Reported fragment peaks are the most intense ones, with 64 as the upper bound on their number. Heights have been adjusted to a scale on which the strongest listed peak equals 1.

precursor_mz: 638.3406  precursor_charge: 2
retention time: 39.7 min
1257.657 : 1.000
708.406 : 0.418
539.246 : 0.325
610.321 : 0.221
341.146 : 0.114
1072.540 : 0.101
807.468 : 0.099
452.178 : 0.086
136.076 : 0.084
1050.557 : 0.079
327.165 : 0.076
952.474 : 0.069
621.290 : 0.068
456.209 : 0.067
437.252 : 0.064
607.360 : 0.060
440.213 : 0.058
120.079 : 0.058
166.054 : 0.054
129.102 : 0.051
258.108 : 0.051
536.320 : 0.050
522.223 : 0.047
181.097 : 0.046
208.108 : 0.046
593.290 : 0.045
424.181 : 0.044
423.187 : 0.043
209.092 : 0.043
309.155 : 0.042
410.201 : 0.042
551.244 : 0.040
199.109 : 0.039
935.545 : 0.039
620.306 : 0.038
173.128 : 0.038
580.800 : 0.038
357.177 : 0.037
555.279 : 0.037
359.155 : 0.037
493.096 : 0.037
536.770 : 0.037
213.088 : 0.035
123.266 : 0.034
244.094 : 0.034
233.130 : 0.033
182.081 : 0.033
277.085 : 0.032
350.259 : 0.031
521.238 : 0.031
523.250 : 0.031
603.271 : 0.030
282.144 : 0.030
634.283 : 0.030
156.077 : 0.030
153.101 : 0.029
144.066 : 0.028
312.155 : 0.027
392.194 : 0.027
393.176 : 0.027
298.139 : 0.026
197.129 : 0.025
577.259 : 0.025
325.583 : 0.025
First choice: QPDQVTAVRVY
Reliability: confident, 99%
Other possibilities: none found
Modified residues: none; Elemental formula: C56H90N16O18; Calculated mass: 1274.6619 Da; Share of listed intensity explained: 27%; From protein: SID1 transmembrane family member 1 (SIDT1, Q9NXL6); Location: 71-81; Neutral mass: 1274.667 Da; Order taken from the database: Q1-P2, R9-V10
Assigned peaks:
y(1)	182.081
y(3)	437.252
y(4)	536.320
y(5)	607.360
y(6)	708.406
y(7)	807.468
y(9)	1050.557
b(3)	341.146
b(2)-H2O	208.108
b(2)-NH3	209.092
b(4)-NH3	452.178
b(5)-NH3	551.244
int(PDQV)	440.213
immonium Y	136.076

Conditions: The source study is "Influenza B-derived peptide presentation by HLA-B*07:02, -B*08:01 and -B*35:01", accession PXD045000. organism=Homo sapiens. Recorded for this sample: strain: C1R.B*35:01; material: B-lymphoblastoid cells; genotype: transfected with HLA-B*35:01; treatment: uninfected; extract: HLA class I peptides immunopurified with W6/32 antibody; fraction: pool 4. Undigested sample; no protease applied. What were the spectra measured on? Q Exactive.